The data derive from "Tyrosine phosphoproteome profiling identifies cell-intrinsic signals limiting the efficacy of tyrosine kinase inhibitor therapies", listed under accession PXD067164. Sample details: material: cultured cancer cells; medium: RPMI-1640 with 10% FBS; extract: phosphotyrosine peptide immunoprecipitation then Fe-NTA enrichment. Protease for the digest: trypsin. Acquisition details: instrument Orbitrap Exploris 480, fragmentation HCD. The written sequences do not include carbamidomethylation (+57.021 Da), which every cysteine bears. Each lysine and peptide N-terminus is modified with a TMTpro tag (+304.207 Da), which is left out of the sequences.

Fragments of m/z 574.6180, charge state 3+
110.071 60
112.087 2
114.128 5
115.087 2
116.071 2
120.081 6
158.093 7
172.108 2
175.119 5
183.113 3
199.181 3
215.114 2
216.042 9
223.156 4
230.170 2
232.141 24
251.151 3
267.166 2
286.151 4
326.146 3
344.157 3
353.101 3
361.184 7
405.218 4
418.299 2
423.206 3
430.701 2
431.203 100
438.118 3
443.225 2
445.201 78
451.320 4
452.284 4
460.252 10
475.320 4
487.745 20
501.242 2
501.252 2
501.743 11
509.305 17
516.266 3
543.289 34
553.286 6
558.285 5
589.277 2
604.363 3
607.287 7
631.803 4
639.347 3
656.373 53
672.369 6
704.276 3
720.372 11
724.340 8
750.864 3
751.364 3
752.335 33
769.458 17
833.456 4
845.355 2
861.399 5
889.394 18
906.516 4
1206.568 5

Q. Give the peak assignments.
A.
H immonium 110.07
R-NH3 immonium 112.09
F immonium 120.08
y1-NH3 158.09
y1 175.12
y2-NH3 215.11
Y(ph) immonium 216.04
internal HI-CO 223.16
y2 232.14
internal HI 251.15
y3-NH3 344.16
y3 361.18
internal GY(+79.97)H 438.12
y4-NH3 443.23
b4 2+ 445.20
b1 452.28
y4 460.25
b5 2+ 501.74
b2 509.31
y5-CH4SO 543.29
precursor-CH4SO 3+ 553.29
b6 2+ 558.29
y5-H2O 589.28
y5 607.29
b7 2+ 631.80
y6-CH4SO 656.37
y6 720.37
a3 724.34
b3 752.34
y7-CH4SO 769.46
y7 833.46
a4 861.40
b4 889.39
y8-CH4SO 906.52
y10-CH4SO 1206.57

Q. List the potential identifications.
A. FGY(+79.97)HIIM(+15.99)VEGR
Confidence: 99%